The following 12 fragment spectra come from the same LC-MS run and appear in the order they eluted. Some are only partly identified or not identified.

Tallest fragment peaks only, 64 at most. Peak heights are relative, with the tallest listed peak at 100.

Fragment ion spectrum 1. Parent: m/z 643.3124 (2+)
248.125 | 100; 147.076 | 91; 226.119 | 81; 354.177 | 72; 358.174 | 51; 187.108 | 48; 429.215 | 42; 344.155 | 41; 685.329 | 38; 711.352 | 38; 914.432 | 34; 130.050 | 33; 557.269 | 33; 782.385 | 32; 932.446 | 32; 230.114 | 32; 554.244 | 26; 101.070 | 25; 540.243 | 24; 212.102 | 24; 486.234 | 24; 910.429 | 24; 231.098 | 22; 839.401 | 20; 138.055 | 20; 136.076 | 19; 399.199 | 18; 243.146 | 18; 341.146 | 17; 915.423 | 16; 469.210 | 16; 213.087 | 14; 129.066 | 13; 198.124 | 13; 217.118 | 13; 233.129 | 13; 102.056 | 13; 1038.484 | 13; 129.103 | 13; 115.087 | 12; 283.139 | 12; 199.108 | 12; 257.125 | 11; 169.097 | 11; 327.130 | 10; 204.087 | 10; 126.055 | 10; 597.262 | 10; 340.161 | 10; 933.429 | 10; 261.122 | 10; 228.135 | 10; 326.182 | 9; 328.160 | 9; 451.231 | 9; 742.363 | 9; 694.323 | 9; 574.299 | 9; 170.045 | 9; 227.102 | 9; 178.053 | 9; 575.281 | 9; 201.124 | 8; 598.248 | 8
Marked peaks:
y1 +Q 147.076
y2 +T 248.125
y6 575.281
y9 +PPY 932.446
b2 +PQ 226.119
b3 +Q 354.177
b4 +P 451.231
b6 +PY 711.352
b7 +A 782.385
b8 +G 839.401
b9 +A 910.429
b10 +Q 1038.484
y1-H2O 129.066
y1-NH3 130.050
y2-H2O 230.114
y2-NH3 231.098
y3-H2O 358.174
y4-H2O 429.215
y5-H2O 486.234
y6-H2O 557.269
y9-H2O 914.432
y9-NH3 915.423
b6-NH3 694.323
a2 198.124
a3 326.182
internal-PY-CO 233.129
internal-QQ 257.125
internal-PY 261.122
internal-AGAQ 328.160
immonium Q 101.070
immonium Y 136.076
Likeliest peptide: PQQPPYAGAQTQ
Conf.: 0.99

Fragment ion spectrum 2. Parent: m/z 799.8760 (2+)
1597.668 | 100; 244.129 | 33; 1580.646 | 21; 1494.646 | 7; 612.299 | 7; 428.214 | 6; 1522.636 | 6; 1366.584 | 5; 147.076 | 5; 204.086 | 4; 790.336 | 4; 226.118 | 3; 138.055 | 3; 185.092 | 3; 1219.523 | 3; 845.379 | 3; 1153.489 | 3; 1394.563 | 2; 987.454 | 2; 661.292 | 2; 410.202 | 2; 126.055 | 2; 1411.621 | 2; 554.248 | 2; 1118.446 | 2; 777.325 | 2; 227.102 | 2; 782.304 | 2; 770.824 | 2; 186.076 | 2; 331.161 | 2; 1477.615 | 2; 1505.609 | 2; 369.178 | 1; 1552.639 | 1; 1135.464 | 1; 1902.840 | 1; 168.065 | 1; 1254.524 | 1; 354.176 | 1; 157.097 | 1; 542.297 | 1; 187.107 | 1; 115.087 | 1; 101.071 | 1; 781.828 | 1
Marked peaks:
y1 +Q 147.076
y2 +P 244.129
y3 +S 331.161
y4 +P 428.214
y6 +PS 612.299
b10 987.454
y2-H2O 226.118
y2-NH3 227.102
y4-H2O 410.202
a2 115.087
internal-PSPS 369.178
internal-PQGSYQ 661.292
immonium Q 101.071
Likeliest peptide: AAPSPQGSYQPSPSPQ
Conf.: 0.90

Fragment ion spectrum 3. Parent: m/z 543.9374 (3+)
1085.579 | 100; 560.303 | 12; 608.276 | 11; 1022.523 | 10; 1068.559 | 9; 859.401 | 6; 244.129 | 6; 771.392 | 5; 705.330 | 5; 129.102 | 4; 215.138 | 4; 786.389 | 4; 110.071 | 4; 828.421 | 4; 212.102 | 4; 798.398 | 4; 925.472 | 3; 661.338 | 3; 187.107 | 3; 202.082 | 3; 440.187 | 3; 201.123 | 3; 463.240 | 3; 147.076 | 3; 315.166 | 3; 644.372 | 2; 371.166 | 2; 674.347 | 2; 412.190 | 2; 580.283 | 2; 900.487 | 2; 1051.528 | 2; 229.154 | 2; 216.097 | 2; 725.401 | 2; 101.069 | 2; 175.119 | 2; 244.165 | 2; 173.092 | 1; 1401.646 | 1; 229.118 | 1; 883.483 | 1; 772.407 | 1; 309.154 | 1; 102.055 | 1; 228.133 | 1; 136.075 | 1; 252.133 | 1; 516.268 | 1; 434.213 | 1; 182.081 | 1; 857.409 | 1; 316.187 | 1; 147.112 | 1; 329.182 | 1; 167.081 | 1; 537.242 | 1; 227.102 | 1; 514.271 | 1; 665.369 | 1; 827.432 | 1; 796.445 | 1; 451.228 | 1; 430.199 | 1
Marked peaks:
y1 +K 147.112
y5 560.303
y6 +N 674.347
y7 +P 771.392
y8 +G 828.421
y9 +P 925.472
y9++ 463.240
y10 +P 1022.523
b5 440.187
b6 +P 537.242
b7 +A 608.276
b8 +P 705.330
b10 +PG 859.401
y1-H2O 129.102
a2 147.076
a5 412.190
a7 580.283
internal-SAG 216.097
internal-PPG 252.133
internal-PNP 309.154
immonium Q 101.069
immonium H 110.071
Likeliest peptide: SSAGHPAPPGPNPSQTK
Conf.: 0.99

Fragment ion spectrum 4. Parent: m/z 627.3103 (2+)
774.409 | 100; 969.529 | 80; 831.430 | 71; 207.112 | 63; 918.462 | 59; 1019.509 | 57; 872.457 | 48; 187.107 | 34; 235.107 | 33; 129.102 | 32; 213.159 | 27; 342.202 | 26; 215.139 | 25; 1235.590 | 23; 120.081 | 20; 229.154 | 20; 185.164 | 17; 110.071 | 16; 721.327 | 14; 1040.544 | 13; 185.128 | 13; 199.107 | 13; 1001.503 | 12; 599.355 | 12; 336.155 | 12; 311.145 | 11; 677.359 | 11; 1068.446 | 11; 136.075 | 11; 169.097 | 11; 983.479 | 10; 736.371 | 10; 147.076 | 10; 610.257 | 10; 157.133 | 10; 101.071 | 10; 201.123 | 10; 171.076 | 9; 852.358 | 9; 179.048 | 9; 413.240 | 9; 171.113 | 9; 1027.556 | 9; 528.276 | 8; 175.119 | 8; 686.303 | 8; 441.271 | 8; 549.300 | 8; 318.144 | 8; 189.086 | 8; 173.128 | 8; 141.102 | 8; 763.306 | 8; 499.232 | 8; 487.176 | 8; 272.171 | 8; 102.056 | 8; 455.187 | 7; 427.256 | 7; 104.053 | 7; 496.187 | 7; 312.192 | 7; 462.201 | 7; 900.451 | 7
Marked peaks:
y5 549.300
y7 +GA 677.359
y8 +P 774.409
y9 +G 831.430
y10 +S 918.462
y11 +T 1019.509
b2 +SF 235.107
b3 +T 336.155
y10-H2O 900.451
y11-H2O 1001.503
b3-H2O 318.144
b5-H2O 462.201
a2 207.112
immonium F 120.081
Likeliest peptide: SFTSGPGARISSS
Conf.: 0.98

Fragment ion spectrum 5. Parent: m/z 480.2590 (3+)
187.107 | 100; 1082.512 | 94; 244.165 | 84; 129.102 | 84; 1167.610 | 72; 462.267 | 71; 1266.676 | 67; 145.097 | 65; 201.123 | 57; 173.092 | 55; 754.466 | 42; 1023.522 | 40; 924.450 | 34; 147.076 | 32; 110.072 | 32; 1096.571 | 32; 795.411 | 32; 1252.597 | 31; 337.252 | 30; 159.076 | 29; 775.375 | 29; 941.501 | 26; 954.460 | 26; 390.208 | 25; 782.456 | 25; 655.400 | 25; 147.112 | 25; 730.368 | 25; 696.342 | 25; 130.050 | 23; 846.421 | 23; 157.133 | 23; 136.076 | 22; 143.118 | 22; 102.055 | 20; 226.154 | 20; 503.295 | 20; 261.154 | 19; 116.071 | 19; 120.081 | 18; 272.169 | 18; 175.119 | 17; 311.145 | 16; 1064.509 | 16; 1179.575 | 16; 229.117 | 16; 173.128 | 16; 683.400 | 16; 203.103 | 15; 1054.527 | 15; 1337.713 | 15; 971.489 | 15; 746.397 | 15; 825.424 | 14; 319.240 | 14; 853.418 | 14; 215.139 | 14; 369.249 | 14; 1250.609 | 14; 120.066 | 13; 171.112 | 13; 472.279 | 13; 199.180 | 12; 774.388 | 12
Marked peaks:
y1 +K 147.112
y2 +P 244.165
y3++ +E 187.107
y4 +V 472.279
y10 1096.571
y11 +A 1167.610
y12 +V 1266.676
y13 +A 1337.713
b2 +TA 173.092
y1-H2O 129.102
y2-H2O 226.154
a2 145.097
immonium E 102.055
Likeliest peptide: TAVAGPRAQDVEPK
Conf.: 0.99

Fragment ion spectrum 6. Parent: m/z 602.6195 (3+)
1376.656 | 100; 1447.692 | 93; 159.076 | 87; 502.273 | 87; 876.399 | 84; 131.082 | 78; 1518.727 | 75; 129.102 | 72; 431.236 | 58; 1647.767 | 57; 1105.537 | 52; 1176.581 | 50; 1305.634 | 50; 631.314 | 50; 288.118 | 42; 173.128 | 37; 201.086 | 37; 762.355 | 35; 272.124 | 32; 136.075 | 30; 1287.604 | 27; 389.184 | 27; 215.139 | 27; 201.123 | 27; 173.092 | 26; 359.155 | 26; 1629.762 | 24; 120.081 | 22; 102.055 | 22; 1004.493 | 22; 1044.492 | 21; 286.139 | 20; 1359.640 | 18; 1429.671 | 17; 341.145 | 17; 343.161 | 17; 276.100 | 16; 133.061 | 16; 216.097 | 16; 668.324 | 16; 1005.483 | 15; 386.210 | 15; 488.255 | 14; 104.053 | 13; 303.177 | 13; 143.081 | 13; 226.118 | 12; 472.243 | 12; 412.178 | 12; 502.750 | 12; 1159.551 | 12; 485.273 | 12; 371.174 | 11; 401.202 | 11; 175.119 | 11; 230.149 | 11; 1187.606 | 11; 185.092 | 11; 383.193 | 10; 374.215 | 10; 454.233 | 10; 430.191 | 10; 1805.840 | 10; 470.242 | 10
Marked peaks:
y3 +GRA 303.177
y4 +A 374.215
y5 +G 431.236
y6 +A 502.273
y7 +E 631.314
y8 +M 762.355
y9 +N 876.399
y10 +K 1004.493
y10++ 502.750
y11 +T 1105.537
y12 +A 1176.581
y14 +AE 1376.656
y15 +A 1447.692
y16 +A 1518.727
y17 +E 1647.767
b2 +SA 159.076
b3 +E 288.118
b4 +A 359.155
b5 +A 430.191
b11 1044.492
y12-NH3 1159.551
y13-H2O 1287.604
y14-NH3 1359.640
y15-H2O 1429.671
y17-H2O 1629.762
b4-H2O 341.145
b5-H2O 412.178
a2 131.082
p 1805.840
internal-AA 143.081
internal-AT 173.092
internal-AE 201.086
internal-TK 230.149
internal-AEA 272.124
internal-AEAA 343.161
immonium E 102.055
immonium M 104.053
Likeliest peptide: SAEAAAEATKNMEAGAGRA
Conf.: 0.99

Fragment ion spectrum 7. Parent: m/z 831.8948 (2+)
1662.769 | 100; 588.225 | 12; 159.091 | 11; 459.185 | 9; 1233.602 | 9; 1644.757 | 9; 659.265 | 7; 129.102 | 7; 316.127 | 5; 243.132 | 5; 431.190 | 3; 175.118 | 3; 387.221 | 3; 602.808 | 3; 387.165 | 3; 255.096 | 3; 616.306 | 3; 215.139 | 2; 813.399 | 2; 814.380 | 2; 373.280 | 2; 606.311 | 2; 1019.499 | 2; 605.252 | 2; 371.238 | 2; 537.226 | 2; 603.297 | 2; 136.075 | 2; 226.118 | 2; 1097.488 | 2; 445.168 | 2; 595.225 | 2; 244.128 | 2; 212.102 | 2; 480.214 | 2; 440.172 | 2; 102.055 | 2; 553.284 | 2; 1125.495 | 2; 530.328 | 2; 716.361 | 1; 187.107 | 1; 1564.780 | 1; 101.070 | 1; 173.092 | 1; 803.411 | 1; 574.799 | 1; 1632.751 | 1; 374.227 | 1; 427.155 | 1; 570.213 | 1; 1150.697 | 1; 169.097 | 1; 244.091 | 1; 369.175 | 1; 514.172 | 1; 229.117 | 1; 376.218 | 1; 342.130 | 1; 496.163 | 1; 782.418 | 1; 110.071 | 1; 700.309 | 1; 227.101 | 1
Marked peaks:
y4 376.218
y6 +TE 606.311
y10 1019.499
y1-H2O 102.055
b5-NH3 514.172
a1 101.070
Likeliest peptide: QGETDLNDAITEAGKT
Conf.: 0.60
Also possible: anything else (0.40)

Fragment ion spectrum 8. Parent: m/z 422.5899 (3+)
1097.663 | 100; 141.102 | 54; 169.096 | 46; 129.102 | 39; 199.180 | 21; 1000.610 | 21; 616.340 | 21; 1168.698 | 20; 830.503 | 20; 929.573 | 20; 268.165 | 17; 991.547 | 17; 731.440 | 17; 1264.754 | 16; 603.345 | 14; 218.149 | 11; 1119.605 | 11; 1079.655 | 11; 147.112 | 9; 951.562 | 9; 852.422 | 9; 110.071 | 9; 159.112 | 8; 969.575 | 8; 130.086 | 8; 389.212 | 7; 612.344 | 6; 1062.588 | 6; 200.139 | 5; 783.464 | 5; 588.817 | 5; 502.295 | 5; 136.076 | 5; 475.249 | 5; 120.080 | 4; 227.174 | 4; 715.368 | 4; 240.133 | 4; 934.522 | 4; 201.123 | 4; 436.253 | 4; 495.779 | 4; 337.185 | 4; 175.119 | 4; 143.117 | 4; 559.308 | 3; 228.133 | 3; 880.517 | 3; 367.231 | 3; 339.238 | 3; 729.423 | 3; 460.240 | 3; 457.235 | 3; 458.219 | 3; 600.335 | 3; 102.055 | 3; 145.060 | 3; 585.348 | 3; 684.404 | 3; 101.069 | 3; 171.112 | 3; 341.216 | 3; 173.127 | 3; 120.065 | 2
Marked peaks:
y1 +K 147.112
y2 +A 218.149
y4 +QE 475.249
y5 +K 603.345
y6 +K 731.440
y7 +V 830.503
y8 +V 929.573
y9 +A 1000.610
y10 +P 1097.663
y11 +A 1168.698
b2 +PA 169.096
b4 +PA 337.185
b5 +V 436.253
y1-H2O 129.102
y1-NH3 130.086
y2-H2O 200.139
y2-NH3 201.123
y4-H2O 457.235
y4-NH3 458.219
y10-H2O 1079.655
a2 141.102
internal-AV-CO 143.117
internal-AV 171.112
internal-APA 240.133
internal-PAV 268.165
internal-PAVV 367.231
immonium Q 101.069
immonium E 102.055
Likeliest peptide: PAPAVVKKQEAK
Conf.: 0.99

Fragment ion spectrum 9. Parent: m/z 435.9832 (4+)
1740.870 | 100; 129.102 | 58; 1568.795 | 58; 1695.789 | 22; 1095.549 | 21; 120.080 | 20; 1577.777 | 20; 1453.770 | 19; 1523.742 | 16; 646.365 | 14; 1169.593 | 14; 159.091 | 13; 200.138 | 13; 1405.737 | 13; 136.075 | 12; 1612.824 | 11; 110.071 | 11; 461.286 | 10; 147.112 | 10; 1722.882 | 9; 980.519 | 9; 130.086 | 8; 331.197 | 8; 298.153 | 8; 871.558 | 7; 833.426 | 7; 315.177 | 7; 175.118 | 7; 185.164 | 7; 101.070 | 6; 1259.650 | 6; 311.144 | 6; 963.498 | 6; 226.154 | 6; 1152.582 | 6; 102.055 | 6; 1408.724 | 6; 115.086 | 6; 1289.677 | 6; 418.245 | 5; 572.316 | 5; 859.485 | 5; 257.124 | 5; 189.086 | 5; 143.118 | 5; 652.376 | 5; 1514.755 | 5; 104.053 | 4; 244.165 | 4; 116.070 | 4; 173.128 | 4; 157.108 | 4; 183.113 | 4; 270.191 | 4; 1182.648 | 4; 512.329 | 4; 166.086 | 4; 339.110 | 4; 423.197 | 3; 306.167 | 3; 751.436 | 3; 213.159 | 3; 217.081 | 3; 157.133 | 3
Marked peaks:
y1 +K 147.112
y3 +WK 461.286
y5 +GQ 646.365
b4 512.329
b9 980.519
b10 +D 1095.549
b11 +G 1152.582
y1-H2O 129.102
y1-NH3 130.086
y4-NH3 572.316
y5-NH3++ 315.177
b9-NH3 963.498
b14-NH3 1577.777
a2 200.138
immonium Q 101.070
immonium E 102.055
immonium W 159.091
Likeliest peptide: NIRKPNEGADGQWKK
Conf.: 0.90

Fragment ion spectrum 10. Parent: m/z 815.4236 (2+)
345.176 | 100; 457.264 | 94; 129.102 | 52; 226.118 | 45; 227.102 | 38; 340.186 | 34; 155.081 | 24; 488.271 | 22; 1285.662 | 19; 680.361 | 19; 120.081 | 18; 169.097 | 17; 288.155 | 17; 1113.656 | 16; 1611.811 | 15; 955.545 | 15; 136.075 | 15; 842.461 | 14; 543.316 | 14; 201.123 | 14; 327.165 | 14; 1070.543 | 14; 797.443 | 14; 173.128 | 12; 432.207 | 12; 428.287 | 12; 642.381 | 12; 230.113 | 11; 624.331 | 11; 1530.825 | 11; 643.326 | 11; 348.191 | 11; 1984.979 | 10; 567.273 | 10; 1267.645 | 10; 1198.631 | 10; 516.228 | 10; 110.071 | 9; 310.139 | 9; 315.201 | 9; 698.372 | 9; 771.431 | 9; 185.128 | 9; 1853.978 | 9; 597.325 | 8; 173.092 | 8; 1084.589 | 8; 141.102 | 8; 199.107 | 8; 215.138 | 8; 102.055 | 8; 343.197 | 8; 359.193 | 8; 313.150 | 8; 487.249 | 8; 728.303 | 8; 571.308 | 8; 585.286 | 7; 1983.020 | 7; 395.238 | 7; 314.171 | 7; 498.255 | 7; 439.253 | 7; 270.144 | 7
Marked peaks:
y4 345.176
y5 +S 432.207
b2 +SL 201.123
b4 +KV 428.287
b5 +D 543.316
b6 +V 642.381
b7 +E 771.431
b8 +A 842.461
b9 +L 955.545
b10 +E 1084.589
b11 +N 1198.631
b12 +S 1285.662
y1-H2O 102.055
y2-H2O 173.092
y3-H2O 230.113
y4-H2O 327.165
b12-H2O 1267.645
a2 173.128
internal-PGA 226.118
internal-SPGA 313.150
internal-VDV 314.171
internal-KVD 343.197
Likeliest peptide: SLKVDVEALENSPGAT
Conf.: 0.99

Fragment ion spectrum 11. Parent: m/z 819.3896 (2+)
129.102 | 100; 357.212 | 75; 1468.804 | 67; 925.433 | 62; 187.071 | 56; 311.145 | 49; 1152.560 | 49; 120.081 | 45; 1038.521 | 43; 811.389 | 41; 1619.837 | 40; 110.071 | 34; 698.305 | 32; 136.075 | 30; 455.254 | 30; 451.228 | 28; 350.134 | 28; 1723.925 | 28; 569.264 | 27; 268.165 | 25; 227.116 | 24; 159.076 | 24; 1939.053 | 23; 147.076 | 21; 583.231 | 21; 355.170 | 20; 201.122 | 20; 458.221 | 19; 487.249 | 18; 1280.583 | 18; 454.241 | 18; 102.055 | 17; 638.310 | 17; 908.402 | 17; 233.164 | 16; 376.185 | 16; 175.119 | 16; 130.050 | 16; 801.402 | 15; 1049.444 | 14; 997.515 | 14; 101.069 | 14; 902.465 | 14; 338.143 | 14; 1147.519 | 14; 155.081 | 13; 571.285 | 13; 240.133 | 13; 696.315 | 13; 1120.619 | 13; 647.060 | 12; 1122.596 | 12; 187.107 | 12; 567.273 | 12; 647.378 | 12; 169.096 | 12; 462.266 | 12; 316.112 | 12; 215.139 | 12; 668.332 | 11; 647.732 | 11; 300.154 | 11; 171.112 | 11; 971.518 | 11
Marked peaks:
y2 +AH 227.116
y3 +Q 355.170
y4 +V 454.241
y5 +D 569.264
y6 +E 698.305
y7 +L 811.389
y8 +N 925.433
y9 +L 1038.521
y10 +N 1152.560
b2 +GE 187.071
b3 +E 316.112
y3-NH3 338.143
y8-NH3 908.402
b6-NH3 583.231
b7-NH3 696.315
a2 159.076
internal-EGL 300.154
immonium Q 101.069
immonium E 102.055
immonium H 110.071
Likeliest peptide: GEEGLNLNLEDVQAH
Conf.: 0.99

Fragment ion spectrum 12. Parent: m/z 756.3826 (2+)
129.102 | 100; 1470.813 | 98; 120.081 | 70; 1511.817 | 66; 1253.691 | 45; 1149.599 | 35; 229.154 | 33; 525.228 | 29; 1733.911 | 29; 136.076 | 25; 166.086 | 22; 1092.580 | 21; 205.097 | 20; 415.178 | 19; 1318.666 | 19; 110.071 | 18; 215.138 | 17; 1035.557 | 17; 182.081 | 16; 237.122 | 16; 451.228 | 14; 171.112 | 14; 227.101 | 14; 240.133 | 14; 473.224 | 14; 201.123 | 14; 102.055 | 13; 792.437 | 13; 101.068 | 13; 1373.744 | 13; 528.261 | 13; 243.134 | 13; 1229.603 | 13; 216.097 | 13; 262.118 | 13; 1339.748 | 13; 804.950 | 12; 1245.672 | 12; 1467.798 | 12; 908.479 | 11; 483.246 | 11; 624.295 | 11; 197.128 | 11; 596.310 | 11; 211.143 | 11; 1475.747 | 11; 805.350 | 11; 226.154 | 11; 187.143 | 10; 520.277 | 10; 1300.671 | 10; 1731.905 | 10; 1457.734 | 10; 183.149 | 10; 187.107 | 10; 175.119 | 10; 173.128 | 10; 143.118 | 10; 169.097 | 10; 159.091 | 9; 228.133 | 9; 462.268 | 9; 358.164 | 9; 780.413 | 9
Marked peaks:
y1 +F 166.086
y8 792.437
y11 +GSV 1035.557
y12 +G 1092.580
y13 +G 1149.599
b2 +FG 205.097
b3 +G 262.118
b15-H2O 1229.603
immonium F 120.081
Likeliest peptide: FGGTGGGSVRIGSGGVF
Conf.: 0.90

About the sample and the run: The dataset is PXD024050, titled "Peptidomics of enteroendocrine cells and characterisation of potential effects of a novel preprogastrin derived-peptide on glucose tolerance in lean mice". Source species: Mus musculus. Peptidomics of mouse enteroendocrine cells (FACS-purified NeuroD1/YFP-positive cells), gastrointestinal tissue and primary intestinal culture supernatants to identify novel gut-derived peptides. Designs include regional comparison along the gut, basal versus forskolin/IBMX/glucose-stimulated secretion, and lean versus high fat diet-fed mice. Selected candidate peptides were then tested in vivo for effects on glucose tolerance. Protease digestion: not performed. Recorded on Q Exactive.